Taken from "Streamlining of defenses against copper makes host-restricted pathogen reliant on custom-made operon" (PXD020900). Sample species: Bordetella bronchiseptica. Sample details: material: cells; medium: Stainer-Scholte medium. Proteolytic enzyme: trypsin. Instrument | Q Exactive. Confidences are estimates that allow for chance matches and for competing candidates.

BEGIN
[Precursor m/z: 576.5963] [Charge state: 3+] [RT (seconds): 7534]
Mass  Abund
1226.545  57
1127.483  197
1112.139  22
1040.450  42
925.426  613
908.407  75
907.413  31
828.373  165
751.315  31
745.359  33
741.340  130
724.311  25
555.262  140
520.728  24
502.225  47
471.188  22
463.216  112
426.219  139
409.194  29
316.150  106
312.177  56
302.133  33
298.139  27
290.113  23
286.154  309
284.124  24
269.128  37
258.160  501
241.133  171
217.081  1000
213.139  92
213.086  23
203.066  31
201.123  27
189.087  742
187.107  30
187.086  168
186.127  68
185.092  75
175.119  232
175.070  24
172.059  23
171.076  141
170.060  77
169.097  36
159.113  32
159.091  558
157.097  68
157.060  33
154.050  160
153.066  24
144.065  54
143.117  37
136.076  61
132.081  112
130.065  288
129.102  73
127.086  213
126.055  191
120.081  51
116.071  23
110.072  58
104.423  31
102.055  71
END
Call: SEVWVSDPSWENHR
Match confidence: confident
Could also be: none found
Formula: C76H106N22O25; Calculated monoisotopic mass: 1726.7699 Da; Mass error: -1.7 ppm; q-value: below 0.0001; Protein's organism: Bordetella bronchiseptica; Precursor neutral mass: 1726.767 Da; Stretches of unproven order: S1-E2
Peak assignments:
immonium E	102.055
immonium H	110.072
int PS-CO	157.097
immonium W	159.091
int VS-CO	159.113
int VS-H2O	169.097
int SD-CO	175.070
y1	175.119
int PS	185.092
int VS	187.107
a2	189.087
int SD	203.066
int DP	213.086
b2	217.081
int VW-CO	258.160
y4-H2O²⁺	269.128
int VSD-H2O	284.124
int VW	286.154
b3-H2O	298.139
int VSD	302.133
y2	312.177
b3	316.150
y3-NH3	409.194
y3	426.219
y7²⁺	463.216
b4	502.225
y8²⁺	520.728
y4	555.262
y5-NH3	724.311
y5	741.340
int PSWENH	751.315
y6	828.373
y7-H2O	907.413
y7-NH3	908.407
y7	925.426
y8	1040.450
y9	1127.483
y10	1226.545